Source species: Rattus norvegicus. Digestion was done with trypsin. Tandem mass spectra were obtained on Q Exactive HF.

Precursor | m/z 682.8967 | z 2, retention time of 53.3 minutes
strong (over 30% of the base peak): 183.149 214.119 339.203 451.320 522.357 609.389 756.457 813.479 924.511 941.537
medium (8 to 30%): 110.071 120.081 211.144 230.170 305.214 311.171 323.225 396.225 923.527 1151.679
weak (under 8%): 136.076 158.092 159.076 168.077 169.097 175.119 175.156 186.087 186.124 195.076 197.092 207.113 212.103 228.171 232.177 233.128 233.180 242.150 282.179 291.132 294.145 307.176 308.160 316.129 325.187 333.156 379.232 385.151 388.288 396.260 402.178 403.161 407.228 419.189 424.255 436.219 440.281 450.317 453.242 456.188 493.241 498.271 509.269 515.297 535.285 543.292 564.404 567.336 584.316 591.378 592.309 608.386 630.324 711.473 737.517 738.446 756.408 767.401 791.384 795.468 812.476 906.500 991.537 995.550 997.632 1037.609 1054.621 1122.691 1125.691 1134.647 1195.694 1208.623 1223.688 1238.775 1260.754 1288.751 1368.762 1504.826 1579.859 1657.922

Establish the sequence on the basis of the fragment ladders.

The neutral mass of the precursor (m/z 682.8967, 2+) is 1363.779 Da.

From the C-terminus, the y series, with water plus one proton (19.018) as its origin:
y1 451.320: +432.302 = K(+304.21)
y2 522.357: +71.037 = A
y3 609.389: +87.032 = S
y4 756.457: +147.068 = F
y5 813.479: +57.022 = G
y6 941.537: +128.058 = Q
y7 1054.621: +113.084 = L/I
y8 1151.679: +97.058 = P
The whole peptide (MH+) lies 213.11 above the last y ion, matching possibly G + R, or N + V (order not shown)

With a proton (1.007) as the starting point, the b ladder from the N-terminus reads:
b2 214.119: +213.112 = possibly G + R, or N + V (order not shown)
b3 311.171: +97.052 = P
b4 424.255: +113.084 = L/I
b 756.408: +332.153 = a gap, not read here
How far from the last b ion to MH+ minus water? 590.37 = a gap, not read here

Putting the steps together: [213.112 Da]PLQGFSAK[TMTpro]. This is not a full sequence. L is written for L/I.

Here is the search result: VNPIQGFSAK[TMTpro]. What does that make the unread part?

Gap 213.112 -> VN (213.111)
The whole peptide comes to 1363.778 Da, against 1363.779 measured.

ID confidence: 99%
Annotation:
  813.479 y5
  609.389 y3
  183.149 internal PI-28
  214.119 b2
  451.320 y1
  941.537 y6
  522.357 y2
  339.203 internal PIQ
  924.511 y6-17
  756.457 y4
  211.144 internal PI
  923.527 y6-18
  1151.679 y8
  311.171 b3
  120.081 imm F
  305.214 tag ion
  396.225 internal PIQG
  325.187 internal NPI
  396.260 a4
  1054.621 y7
  333.156 internal QGF
  197.092 b2-17
  186.087 internal QG
  424.255 b4
  242.150 internal IQ
  795.468 y5-18
  212.103 internal NP
  1134.647 y8-17
  407.228 b4-17
  294.145 b3-17
  591.378 y3-18
  543.292 internal PIQGF
  535.285 b5-17
  186.124 a2
  592.309 b6-17
  158.092 internal QG-28
  756.408 b7
  738.446 y4-18
  567.336 y8-18^2+
  630.324 internal PIQGFS
  159.076 internal SA